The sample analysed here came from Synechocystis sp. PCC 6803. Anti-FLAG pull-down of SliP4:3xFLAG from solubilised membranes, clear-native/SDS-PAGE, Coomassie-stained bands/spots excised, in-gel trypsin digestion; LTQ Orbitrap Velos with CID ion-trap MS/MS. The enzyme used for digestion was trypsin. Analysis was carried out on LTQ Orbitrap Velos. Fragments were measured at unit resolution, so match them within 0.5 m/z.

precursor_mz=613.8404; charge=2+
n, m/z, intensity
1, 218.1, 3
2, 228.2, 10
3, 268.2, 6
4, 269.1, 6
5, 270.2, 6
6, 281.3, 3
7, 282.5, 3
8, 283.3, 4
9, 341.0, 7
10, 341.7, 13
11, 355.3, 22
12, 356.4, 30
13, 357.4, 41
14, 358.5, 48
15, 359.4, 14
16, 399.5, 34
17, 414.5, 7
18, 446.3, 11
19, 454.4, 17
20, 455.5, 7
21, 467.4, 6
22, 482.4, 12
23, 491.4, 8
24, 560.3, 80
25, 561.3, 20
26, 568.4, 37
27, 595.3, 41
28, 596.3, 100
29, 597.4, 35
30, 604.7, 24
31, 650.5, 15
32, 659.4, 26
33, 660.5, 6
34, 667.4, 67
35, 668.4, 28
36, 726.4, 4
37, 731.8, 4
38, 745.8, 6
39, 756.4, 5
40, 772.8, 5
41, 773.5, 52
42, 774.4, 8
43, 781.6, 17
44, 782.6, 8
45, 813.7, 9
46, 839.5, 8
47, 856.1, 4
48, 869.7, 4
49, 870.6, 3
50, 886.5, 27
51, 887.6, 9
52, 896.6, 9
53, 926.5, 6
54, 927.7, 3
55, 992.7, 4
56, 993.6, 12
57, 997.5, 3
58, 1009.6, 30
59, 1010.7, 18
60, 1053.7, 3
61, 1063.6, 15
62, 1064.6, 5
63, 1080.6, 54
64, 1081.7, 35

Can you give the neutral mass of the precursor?
1225.666 Da, calculated as (m/z − 1.00728) × 2.

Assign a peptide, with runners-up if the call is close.
VQILNVNDLAQ [almost certain]

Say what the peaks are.
560.3: y5, 667.4: b6, 1080.6: b10, 773.5: y7, 568.4: b5, 1081.7: b10 iso1, 1009.6: b9, 668.4: b6 iso1, 886.5: y8, 659.4: y6, 561.3: y5 iso1, 1010.7: b9 iso1, 781.6: b7, 454.4: b4, 650.5: b6-17, 1063.6: b10-17, 446.3: y4, 228.2: b2, 896.6: b8, 887.6: y8 iso1, 774.4: y7 iso1, 782.6: b7 iso1, 455.5: b4 iso1, 660.5: y6 iso1, 1064.6: b10-17 iso1, 756.4: y7-17, 992.7: b9-17, 218.1: y2

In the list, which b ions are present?
b2, b4, b5, b6, b7, b8, b9 and b10.

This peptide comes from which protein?
Uncharacterized PIN and TRAM-domain containing protein slr1972 (slr1972, P74117), residues 274 to 284.

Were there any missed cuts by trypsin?
None present.

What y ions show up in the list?
y2, y4, y5, y6, y7 and y8.